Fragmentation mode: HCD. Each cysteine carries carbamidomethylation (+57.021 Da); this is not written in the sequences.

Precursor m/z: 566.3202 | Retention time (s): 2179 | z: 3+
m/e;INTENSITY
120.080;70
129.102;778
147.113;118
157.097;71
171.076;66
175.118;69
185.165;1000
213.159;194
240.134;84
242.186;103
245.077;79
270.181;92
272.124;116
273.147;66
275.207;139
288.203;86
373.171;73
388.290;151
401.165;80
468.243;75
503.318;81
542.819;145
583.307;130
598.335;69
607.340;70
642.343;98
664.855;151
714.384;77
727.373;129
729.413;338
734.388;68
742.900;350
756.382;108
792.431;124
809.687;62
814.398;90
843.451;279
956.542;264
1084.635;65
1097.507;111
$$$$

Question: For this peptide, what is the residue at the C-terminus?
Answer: Residue: lysine (K).

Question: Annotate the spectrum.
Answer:
147.113 → y1
275.207 → y2
388.290 → y3
503.318 → y4
729.413 → y6
843.451 → y7
956.542 → y8
1084.635 → y9
542.819 → y9++
607.340 → y10++
664.855 → y11++
714.384 → y12++
742.900 → y13++
792.431 → y14++
213.159 → b2
270.181 → b3
129.102 → y1-H2O
598.335 → y10-H2O++
734.388 → y13-NH3++
185.165 → a2
242.186 → a3
157.097 → internal VG
245.077 → internal DE
272.124 → internal GVD
373.171 → internal DEK
401.165 → internal GVDE
583.307 → internal PEDIK

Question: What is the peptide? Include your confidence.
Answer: LVGVDEKLNPEDIKK
Match probability: 0.99

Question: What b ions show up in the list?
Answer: b2 and b3.

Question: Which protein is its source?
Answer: ATP-citrate synthase (ACLY, P53396), residues 153 to 167.

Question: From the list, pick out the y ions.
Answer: y1, y2, y3, y4, y6, y7, y8, y9, y10, y11, y12, y13 and y14.

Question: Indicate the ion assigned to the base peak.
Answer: Ion: a2. m/z: 185.165. Corresponds to the first 2 residues (LV), charge 1+, minus CO.